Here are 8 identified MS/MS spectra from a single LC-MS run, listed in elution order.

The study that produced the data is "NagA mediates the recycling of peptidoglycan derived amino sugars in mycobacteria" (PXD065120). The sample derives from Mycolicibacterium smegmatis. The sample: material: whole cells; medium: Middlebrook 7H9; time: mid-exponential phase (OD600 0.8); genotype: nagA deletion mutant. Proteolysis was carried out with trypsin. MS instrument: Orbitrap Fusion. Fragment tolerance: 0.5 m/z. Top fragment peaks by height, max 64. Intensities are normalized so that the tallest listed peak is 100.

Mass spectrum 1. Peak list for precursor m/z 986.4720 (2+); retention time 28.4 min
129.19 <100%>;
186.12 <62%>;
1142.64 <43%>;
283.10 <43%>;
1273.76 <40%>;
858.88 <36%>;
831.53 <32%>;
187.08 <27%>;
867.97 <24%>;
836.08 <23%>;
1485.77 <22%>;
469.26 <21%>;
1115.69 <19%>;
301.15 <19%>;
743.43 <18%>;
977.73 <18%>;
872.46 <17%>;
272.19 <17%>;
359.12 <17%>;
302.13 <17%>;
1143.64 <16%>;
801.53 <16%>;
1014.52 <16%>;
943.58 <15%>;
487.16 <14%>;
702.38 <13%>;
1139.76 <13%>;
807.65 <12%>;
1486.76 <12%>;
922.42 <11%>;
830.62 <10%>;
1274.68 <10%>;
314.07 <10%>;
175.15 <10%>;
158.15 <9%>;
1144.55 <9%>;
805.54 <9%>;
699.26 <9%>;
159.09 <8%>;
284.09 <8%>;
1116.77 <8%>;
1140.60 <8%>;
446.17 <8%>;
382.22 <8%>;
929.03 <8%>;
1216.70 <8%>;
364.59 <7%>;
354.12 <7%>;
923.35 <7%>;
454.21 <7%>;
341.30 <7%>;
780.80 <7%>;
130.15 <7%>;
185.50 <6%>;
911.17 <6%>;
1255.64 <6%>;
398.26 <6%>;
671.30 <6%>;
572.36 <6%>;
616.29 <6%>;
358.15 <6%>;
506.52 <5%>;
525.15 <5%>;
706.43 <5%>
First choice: DADGKPDGTTAAAVQQEAAR
How sure: 0.99
PTMs: none
Elemental formula: C79H130N26O33
Intensity explained: 42%
Protein: (S)-3-amino-2-methylpropionate transaminase (MSMEI_2427, I7FBL3)
Residues: 354-373
Species: Mycolicibacterium smegmatis
Residues whose order the peaks leave open: P6-D7, E17-A19
Peak labels:
1273.76: y13
187.08: b2
836.08: y17^2
1485.77: y15
469.26: b5-18
1115.69: y11
743.43: y15^2
977.73: precursor-18^2
872.46: y8
359.12: b4
302.13: b3
801.53: y7
1014.52: y10
943.58: y9
487.16: b5
702.38: y6
807.65: y16^2
1486.76: y15 isotope
1274.68: y13 isotope
175.15: y1
158.15: y1-17
699.26: b7
1116.77: y11 isotope
446.17: y4
929.03: y19^2
1216.70: y12
341.30: b4-18
1255.64: y13-18
671.30: a7

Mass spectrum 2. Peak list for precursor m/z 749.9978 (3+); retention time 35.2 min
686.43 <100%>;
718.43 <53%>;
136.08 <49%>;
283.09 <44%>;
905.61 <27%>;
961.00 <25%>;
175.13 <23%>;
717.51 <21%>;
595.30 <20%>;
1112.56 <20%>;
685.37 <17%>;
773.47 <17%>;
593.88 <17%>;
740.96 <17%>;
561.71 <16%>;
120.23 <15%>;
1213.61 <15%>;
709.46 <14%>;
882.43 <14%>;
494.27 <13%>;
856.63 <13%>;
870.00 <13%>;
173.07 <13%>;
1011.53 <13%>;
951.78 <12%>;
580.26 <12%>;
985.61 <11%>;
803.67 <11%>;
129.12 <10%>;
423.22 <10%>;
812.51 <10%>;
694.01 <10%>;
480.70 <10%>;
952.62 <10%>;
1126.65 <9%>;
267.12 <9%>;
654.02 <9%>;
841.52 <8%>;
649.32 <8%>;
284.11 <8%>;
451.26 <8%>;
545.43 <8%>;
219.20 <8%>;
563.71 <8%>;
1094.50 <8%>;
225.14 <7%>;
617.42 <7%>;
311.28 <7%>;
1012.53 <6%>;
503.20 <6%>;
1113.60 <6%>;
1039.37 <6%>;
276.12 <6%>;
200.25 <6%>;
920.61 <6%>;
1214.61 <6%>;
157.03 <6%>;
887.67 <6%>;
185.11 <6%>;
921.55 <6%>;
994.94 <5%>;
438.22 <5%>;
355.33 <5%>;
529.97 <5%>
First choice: YFQADGESHTTEGTTEGYVR
How sure: 0.98
PTMs: none
Elemental formula: C96H138N26O37
Intensity explained: 35%
Residues whose order the peaks leave open: Y1-F2, G6-S8, G13-E16, Y18-V19
Peak labels:
136.08: immonium Y
283.09: a2
905.61: y17^2
175.13: y1
1112.56: y10
120.23: immonium F
1213.61: y11
882.43: y8
494.27: y4
870.00: y16^2
1011.53: y9
812.51: y15^2
451.26: y12^3
219.20: y3^2
1094.50: y10-18
311.28: b2
1012.53: y9 isotope
1113.60: y10 isotope
1214.61: y11 isotope
157.03: y1-18

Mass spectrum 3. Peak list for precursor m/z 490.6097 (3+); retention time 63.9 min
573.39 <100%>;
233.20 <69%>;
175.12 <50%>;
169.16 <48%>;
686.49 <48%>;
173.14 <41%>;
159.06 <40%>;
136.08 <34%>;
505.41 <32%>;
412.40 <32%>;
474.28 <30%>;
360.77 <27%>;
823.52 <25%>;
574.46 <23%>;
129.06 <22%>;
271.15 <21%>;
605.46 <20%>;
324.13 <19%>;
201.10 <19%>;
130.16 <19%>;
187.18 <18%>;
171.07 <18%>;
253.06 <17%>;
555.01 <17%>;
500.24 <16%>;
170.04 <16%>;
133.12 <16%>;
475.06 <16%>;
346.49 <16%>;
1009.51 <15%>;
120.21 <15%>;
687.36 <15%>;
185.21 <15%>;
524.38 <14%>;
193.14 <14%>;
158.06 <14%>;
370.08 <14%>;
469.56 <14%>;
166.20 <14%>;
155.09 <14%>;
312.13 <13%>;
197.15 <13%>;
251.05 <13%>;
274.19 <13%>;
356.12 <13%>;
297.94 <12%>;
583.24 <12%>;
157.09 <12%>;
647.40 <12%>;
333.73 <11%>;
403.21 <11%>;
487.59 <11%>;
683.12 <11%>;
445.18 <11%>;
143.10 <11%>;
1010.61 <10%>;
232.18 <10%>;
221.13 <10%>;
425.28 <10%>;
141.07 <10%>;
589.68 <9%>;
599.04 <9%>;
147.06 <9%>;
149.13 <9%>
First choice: M[+15.9949]ITVADHIVSVLR
How sure: 0.99
PTMs: oxidation on M1
Elemental formula: C64H112N18O19S
Intensity explained: 44%
Protein: Pyruvate dehydrogenase [ubiquinone] (poxB, A0QZB5)
Residues: 1-13
Species: Mycolicibacterium smegmatis
Residues whose order the peaks leave open: M1-I2, A5-D6, S10-L12
Peak labels:
573.39: y5
233.20: a2
175.12: y1
686.49: y6
505.41: y9^2
412.40: y7^2
474.28: y4
823.52: y7
574.46: y5 isotope
271.15: y2-17
605.46: y11^2
324.13: b6^2
555.01: y10^2
1009.51: y9
687.36: y6 isotope
158.06: y1-17
157.09: y1-18
647.40: b6
1010.61: y9 isotope

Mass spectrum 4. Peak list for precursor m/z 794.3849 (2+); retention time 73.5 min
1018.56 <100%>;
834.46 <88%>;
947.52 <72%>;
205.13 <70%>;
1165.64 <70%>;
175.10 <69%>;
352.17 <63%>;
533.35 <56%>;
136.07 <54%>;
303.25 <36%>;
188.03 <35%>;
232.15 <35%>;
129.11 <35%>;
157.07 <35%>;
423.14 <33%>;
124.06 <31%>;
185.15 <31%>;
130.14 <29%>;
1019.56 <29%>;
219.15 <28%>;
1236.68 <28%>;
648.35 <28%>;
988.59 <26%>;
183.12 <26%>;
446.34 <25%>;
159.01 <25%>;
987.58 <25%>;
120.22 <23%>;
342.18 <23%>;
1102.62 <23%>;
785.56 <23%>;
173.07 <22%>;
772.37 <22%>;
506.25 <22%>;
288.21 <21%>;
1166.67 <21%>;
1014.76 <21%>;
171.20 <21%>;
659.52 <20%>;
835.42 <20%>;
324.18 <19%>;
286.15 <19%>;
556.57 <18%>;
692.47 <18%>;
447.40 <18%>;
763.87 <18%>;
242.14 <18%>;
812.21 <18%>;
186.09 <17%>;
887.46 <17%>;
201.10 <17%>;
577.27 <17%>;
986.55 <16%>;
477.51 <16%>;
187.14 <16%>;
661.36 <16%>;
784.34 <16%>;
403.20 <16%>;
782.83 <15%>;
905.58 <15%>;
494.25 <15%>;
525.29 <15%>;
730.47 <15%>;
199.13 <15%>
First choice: GM[+15.9949]FAFAIWDTEKR
How sure: 0.99
PTMs: oxidation on M2
Elemental formula: C73H106N18O20S
Intensity explained: 50%
Protein: asparagine synthase (glutamine-hydrolyzing) (asnB, A0R058)
Residues: 143-155
Species: Mycolicibacterium smegmatis
Residues whose order the peaks leave open: G1-M2, T10-E11
Peak labels:
1018.56: y8
834.46: y6
947.52: y7
205.13: b2
1165.64: y9
175.10: y1
352.17: b3
533.35: y4
303.25: y2
157.07: y1-18
423.14: b4
1019.56: y8 isotope
1236.68: y10
648.35: y5
159.01: immonium W
120.22: immonium F
785.56: precursor-18^2
1166.67: y9 isotope
835.42: y6 isotope
324.18: a3
692.47: y11^2

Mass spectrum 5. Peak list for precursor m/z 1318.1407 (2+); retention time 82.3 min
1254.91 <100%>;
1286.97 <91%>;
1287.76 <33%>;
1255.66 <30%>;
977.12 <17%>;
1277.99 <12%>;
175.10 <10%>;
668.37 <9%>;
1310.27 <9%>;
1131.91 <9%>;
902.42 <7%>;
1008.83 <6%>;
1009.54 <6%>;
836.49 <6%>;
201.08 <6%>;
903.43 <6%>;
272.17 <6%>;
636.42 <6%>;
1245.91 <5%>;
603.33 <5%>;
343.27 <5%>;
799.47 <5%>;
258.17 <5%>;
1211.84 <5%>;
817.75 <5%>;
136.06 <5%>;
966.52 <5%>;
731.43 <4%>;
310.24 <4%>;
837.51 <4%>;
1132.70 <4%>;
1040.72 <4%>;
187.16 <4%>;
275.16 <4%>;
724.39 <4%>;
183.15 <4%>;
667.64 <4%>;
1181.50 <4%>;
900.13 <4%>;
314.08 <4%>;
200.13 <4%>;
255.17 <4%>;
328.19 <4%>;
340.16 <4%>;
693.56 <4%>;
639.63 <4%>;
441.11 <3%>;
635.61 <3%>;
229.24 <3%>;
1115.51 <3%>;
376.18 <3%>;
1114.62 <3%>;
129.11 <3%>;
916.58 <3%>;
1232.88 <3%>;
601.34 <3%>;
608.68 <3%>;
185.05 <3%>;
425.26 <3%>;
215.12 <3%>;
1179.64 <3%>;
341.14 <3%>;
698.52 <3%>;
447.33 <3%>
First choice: LTILDVM[+15.9949]AEAIDRPDEM[+15.9949]SPYAPR
How sure: 0.90
PTMs: oxidation on M7 and oxidation on M17
Elemental formula: C113H183N29O39S2
Intensity explained: 10%
Protein: Polyribonucleotide nucleotidyltransferase (pnp, A0QVQ5)
Residues: 571-593
Species: Mycolicibacterium smegmatis
Residues whose order the peaks leave open: L1-T2, L4-D15, E16-S18, P19-Y20
Peak labels:
175.10: y1
272.17: y2
603.33: y5
343.27: y3
136.06: immonium Y
966.52: y8
310.24: b3-18
187.16: a2
255.17: y2-17
328.19: b3
215.12: b2

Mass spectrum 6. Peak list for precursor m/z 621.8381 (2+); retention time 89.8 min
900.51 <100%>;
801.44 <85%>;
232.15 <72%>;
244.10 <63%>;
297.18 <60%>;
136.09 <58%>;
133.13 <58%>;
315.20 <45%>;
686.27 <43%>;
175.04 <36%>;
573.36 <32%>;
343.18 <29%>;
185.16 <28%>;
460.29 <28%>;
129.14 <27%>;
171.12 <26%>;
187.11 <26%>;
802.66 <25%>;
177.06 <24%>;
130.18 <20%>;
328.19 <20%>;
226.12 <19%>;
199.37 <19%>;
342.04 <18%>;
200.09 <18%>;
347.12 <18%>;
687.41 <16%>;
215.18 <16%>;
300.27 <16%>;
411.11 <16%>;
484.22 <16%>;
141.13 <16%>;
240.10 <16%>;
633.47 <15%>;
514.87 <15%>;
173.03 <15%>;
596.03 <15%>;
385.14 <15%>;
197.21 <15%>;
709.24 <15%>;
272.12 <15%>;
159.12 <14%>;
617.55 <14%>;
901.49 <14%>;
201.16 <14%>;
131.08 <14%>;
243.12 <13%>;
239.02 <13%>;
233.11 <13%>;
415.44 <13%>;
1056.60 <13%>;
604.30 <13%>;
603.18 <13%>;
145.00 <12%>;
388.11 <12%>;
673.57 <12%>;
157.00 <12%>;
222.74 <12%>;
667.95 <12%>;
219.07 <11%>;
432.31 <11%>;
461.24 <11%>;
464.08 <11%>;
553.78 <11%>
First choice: ADGVVDLLIDGR
How sure: 0.99
PTMs: none
Elemental formula: C53H91N15O19
Intensity explained: 44%
Protein: Uncharacterized protein (MSMEI_2439, I7G066)
Residues: 88-99
Species: Mycolicibacterium smegmatis
Residues whose order the peaks leave open: A1-D2
Peak labels:
900.51: y8
801.44: y7
232.15: y2
244.10: b3
315.20: a4
686.27: y6
175.04: y1
573.36: y5
343.18: b4
460.29: y4
187.11: b2
226.12: b3-18
347.12: y3
687.41: y6 isotope
159.12: a2
901.49: y8 isotope
1056.60: y10
461.24: y4 isotope

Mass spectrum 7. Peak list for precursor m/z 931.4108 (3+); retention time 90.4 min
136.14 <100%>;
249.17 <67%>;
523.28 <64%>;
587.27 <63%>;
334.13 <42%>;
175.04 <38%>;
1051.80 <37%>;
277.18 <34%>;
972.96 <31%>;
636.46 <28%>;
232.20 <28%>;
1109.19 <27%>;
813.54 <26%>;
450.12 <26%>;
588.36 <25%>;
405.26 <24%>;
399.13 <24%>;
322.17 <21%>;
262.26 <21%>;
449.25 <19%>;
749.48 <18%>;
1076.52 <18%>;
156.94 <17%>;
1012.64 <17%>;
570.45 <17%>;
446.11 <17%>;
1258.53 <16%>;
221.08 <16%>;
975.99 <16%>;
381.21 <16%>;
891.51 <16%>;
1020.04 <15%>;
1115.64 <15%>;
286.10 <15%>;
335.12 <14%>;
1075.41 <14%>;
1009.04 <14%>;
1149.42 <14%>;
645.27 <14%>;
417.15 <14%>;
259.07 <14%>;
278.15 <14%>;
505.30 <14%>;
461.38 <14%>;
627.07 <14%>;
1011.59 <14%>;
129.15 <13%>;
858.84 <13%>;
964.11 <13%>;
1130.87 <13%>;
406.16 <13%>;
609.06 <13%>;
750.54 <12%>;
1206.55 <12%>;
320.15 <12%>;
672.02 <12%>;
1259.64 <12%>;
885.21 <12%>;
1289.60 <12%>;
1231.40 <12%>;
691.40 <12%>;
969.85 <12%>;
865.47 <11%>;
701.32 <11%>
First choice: LYGVEESAYSNEDEMFDLIHQM[+15.9949]R
How sure: 0.99
PTMs: oxidation on M22
Elemental formula: C120H178N30O43S2
Intensity explained: 42%
Protein: Fructose-bisphosphate aldolase class 1 (MSMEG_3507, A0QY23)
Residues: 33-55
Species: Mycolicibacterium smegmatis
Residues whose order the peaks leave open: L1-Y2, V4-E6, S7-Y9, S10-E12, D13-E14, F16-D17
Peak labels:
136.14: immonium Y
249.17: a2
587.27: y4
334.13: b3
175.04: y1
1051.80: y17^2
277.18: b2
813.54: y6
450.12: y3
588.36: y4 isotope
322.17: y2
1012.64: b9
1258.53: y21^2
1075.41: y8
259.07: b2-18
1206.55: y9
672.02: b12^2
691.40: b6

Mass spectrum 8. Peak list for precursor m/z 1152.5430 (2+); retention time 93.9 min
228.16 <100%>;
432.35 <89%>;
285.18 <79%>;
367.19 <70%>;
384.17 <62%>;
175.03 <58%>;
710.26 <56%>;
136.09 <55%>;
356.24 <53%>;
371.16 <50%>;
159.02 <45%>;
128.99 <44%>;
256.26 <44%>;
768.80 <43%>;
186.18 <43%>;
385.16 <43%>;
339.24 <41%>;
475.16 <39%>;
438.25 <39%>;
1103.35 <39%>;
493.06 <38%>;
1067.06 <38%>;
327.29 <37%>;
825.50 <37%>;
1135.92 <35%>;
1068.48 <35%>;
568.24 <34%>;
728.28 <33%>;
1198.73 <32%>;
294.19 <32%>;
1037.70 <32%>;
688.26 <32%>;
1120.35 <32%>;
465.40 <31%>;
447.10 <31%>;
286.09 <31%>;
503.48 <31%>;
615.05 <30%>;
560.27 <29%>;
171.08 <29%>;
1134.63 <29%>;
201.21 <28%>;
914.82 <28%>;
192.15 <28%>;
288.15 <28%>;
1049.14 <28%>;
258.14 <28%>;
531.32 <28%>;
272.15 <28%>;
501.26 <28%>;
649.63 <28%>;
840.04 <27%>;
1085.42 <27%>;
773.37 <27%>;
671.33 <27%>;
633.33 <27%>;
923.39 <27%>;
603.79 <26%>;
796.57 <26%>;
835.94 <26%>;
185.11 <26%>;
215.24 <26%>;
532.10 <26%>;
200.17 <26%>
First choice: VQGVVFGQQYLM[+15.9949]LDYDC[+57.0215]PR
How sure: 0.99
PTMs: oxidation on M12 and carbamidomethylation on C17
Elemental formula: C102H154N26O31S2
Intensity explained: 33%
Protein: ATP phosphoribosyltransferase (hisG, A0QZX1)
Residues: 207-225
Species: Mycolicibacterium smegmatis
Residues whose order the peaks leave open: V5-Y10, M12-L13, Y15-D16
Peak labels:
228.16: b2
432.35: y3
285.18: b3
367.19: b4-17
384.17: b4
175.03: y1
710.26: y5
136.09: immonium Y
1103.35: y18^2
825.50: y6
1198.73: y9
465.40: b5-18
272.15: y2
1085.42: y8
200.17: a2